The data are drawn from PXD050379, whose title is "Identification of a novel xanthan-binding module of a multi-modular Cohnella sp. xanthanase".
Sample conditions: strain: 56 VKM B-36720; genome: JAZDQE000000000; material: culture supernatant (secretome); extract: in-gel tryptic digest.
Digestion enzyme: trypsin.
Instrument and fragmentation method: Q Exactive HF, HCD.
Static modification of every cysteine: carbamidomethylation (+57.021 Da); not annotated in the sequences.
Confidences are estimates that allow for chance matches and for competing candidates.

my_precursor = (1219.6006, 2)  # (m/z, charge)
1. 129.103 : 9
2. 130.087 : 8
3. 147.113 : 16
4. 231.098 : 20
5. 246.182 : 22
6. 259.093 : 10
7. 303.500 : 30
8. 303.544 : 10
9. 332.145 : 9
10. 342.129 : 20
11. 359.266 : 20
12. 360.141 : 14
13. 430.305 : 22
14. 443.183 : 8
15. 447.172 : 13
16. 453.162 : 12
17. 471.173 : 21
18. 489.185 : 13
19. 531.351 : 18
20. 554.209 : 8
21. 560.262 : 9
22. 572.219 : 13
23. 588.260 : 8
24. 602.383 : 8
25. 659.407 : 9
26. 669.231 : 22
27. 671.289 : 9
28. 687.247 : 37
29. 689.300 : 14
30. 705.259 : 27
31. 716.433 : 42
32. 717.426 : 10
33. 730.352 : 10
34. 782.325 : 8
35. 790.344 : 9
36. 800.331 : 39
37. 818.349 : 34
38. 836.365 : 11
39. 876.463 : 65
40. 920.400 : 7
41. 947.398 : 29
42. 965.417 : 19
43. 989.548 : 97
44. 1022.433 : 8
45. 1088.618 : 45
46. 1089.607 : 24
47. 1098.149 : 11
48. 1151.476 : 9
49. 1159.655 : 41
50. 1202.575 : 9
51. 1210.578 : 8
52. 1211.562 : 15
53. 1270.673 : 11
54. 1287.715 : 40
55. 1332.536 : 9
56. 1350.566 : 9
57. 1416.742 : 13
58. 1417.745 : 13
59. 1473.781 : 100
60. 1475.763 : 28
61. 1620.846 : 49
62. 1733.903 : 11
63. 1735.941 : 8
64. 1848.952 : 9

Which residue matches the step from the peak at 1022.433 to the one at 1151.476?
Observed difference: 129.043. Matching residue: glutamate (E). Residue mass: 129.043.

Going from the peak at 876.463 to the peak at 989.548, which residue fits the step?
The interval measures 113.085 and matches leucine or isoleucine (L/I), residue mass 113.084.

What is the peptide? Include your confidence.
EETETDLFGEQAVLCGGATALVK
Reliability: very high, 99%
Next best: none

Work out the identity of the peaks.
147.11 -> y1, 246.18 -> y2, 359.27 -> y3, 430.31 -> y4, 531.35 -> y5, 602.38 -> y6, 659.41 -> y7, 716.43 -> y8, 876.46 -> y9, 989.55 -> y10, 1088.62 -> y11, 1159.66 -> y12, 1287.72 -> y13, 1416.74 -> y14, 1473.78 -> y15, 1620.85 -> y16, 1848.95 -> y18, 259.09 -> b2, 360.14 -> b3, 489.19 -> b4, 705.26 -> b6, 818.35 -> b7, 965.42 -> b8, 1022.43 -> b9, 1151.48 -> b10, 1350.57 -> b12, 129.10 -> y1-H2O, 130.09 -> y1-NH3, 1270.67 -> y13-NH3, 342.13 -> b3-H2O, 471.17 -> b4-H2O, 572.22 -> b5-H2O, 687.25 -> b6-H2O, 800.33 -> b7-H2O, 947.40 -> b8-H2O, 231.10 -> a2, 332.15 -> a3, 790.34 -> a7, 1210.58 -> prec-H2O(2+), 447.17 -> internal-TETD, 1417.75 -> y14 iso1

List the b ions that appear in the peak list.
b2, b3, b4, b6, b7, b8, b9, b10 and b12.

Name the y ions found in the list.
y1, y2, y3, y4, y5, y6, y7, y8, y9, y10, y11, y12, y13, y14, y15, y16 and y18.

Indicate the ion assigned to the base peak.
m/z 1473.781 is identified as y15, representing the last 15 residues (GEQAVLCGGATALVK), charge 1+.

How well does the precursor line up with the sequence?
Theoretical m/z = 1219.5914, thus error = +7.5 ppm.